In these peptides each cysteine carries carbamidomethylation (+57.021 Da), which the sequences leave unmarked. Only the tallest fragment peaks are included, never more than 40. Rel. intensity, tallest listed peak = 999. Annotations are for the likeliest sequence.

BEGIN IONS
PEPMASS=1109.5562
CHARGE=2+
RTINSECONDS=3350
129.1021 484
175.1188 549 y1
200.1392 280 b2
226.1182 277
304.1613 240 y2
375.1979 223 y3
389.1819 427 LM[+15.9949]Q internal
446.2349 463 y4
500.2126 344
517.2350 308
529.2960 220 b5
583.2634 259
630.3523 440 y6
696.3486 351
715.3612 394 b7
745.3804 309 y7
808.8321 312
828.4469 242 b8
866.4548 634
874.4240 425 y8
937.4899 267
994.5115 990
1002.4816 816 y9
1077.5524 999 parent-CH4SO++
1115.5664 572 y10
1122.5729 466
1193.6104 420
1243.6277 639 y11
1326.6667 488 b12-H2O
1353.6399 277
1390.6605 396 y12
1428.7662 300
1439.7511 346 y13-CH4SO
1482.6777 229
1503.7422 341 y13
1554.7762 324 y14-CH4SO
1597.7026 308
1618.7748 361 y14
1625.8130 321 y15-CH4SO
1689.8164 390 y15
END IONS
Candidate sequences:
#1 AKSLEADLM[+15.9949]QLQEDLAAAER (98%)
PTMs: oxidation on M9 | Calculated monoisotopic mass: 2217.0947 Da | Mass error: +1.4 ppm | Cleavages seen: 15 of 19 | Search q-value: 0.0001 | Protein match: Myosin-11 (MYH11, P35749) | Species: Homo sapiens | Precursor neutral mass: 2217.098 Da

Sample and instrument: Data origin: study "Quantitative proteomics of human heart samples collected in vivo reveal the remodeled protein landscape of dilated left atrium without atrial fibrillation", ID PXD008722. The biological material was derived from Homo sapiens. Sample details: material: right atrium biopsy; clinical group: mitral valve regurgitation; fraction: 10. Proteins were proteolysed with trypsin. Measured on Q Exactive (HCD).